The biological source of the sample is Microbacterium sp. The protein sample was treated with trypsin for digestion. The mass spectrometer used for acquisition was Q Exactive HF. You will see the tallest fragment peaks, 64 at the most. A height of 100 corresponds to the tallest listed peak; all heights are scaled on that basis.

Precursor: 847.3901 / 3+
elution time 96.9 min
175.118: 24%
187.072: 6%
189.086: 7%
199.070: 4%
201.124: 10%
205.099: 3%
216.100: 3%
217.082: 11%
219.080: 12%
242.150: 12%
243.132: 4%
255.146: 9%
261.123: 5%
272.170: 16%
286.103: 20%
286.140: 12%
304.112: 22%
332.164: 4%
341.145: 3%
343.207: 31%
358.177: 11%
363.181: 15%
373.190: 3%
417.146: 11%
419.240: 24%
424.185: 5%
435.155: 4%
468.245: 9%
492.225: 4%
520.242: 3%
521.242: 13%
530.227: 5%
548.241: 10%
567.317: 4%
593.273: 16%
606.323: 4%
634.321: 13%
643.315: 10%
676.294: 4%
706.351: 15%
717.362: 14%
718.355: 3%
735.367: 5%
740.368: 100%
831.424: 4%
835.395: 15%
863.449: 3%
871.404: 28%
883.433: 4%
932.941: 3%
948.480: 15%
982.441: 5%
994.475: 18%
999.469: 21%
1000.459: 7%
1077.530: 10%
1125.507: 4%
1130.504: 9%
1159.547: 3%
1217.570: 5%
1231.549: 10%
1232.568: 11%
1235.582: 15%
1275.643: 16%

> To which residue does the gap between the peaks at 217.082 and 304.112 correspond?
Delta = 87.030; match: serine (S) (residue mass 87.032).

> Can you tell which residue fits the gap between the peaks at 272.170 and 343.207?
A difference of 71.037 is observed; it matches alanine (A), residue mass 71.037.

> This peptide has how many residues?
A total of 22 residues.

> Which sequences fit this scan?
SESMLQPPYYLTMQMPGQDAPR
Probability correct: 99%

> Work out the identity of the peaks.
740.368  y7+
343.207  y3+
871.404  y8+
175.118  y1+
304.112  b3+
999.469  y9+
286.103  b3-H2O+
272.170  y2+
634.321  int(PPYYL)
242.150  int(LQ)
219.080  int(SM)
417.146  b4-H2O+
217.082  b2+
358.177  int(PPY)
1231.549  y11+
548.241  b5+
643.315  y6+
1130.504  y10+
255.146  y2-NH3+
189.086  a2+
982.441  y9-NH3+
261.123  int(PY)
735.367  int(PPYYLT)
530.227  b5-H2O+
424.185  int(PYY)
435.155  b4+
676.294  b6+
199.070  b2-H2O+
332.164  int(SML)
520.242  a5+
932.941  y16++
373.190  int(MLQ)
Looks chimeric with: EGVVTVEESQTFGTELELTEGMR (3+, m/z 847.74): b2+ 187.072, b3+ 286.140, y3+ 363.181, y4+ 492.225, y5+ 593.273, y6+ 706.351, y7+ 835.395, y8+ 948.480, b11+ 1159.547, y11+ 1235.582